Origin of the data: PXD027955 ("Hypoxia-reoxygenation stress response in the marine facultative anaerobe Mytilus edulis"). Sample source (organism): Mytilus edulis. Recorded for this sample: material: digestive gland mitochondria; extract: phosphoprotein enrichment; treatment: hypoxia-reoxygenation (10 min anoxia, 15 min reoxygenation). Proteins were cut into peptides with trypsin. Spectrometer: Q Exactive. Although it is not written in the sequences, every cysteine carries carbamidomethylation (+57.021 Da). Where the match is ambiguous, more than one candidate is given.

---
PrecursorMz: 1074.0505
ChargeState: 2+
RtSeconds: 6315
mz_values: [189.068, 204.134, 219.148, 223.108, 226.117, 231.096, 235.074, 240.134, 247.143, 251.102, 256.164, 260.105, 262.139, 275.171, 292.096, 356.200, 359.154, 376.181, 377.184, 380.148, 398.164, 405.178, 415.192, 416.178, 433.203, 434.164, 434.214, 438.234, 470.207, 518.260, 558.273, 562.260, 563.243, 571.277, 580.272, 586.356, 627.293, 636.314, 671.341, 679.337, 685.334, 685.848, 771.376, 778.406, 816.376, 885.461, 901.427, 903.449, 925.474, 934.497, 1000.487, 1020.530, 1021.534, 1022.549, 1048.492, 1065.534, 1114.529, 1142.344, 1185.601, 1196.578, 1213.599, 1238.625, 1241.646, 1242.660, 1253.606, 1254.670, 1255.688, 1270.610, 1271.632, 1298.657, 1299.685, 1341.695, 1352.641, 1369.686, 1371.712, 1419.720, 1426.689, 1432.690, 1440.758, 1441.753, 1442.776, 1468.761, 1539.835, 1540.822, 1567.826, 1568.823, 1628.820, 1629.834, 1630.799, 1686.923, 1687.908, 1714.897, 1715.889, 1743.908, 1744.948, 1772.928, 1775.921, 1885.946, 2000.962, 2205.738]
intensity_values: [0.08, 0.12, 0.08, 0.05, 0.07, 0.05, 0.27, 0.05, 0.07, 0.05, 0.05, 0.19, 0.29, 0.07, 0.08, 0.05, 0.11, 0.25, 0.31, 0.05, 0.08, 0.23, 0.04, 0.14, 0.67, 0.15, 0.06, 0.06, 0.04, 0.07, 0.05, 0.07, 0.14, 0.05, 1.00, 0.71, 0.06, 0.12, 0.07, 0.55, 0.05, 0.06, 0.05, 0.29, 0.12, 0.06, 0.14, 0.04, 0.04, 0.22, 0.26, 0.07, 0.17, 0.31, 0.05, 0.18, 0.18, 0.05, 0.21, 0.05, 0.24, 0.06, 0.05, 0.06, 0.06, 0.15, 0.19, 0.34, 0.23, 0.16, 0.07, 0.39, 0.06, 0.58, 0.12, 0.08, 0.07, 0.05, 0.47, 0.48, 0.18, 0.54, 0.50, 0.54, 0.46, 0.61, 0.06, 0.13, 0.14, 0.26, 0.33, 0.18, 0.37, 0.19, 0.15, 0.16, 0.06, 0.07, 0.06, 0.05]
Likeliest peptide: GMALNLERDNVGVVVFGNDK
Confidence: 0.99
Elemental formula: C92H151N27O30S | Calculated monoisotopic mass: 2146.0841 Da | Precursor mass error: +1.1 ppm | Intensity explained: 57% | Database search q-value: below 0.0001 | Order not fixed by the main ion series: G1-M2, L4-R8
Fragment annotation:
ion	m/z
y5	580.272
y4	433.203
b15 isotope	1568.823
b13	1369.686
y6	679.337
b14	1468.761
a15	1539.835
a14 isotope	1441.753
a14	1440.758
b15	1567.826
a13	1341.695
b12	1270.610
y7	778.406
y2	262.139
b9	1000.487
y3	376.181
b11	1213.599
y9	934.497
a11	1185.601
b3	260.105
b10	1114.529
b16	1714.897
prec-NH3 2+	1065.534
int. FGND	434.164
y5-NH3	563.243
y4-NH3	416.178
y3-NH3	359.154
b2	189.068
int. VF-CO	219.148
int. VF	247.143
y5-H2O	562.260
b18	1885.946
b8	885.461
b12-NH3 2+	627.293
b13-NH3	1352.641
b19	2000.962
b12-NH3	1253.606
b11-NH3	1196.578
int. VGV	256.164
b5-NH3	470.207
y4-H2O	415.192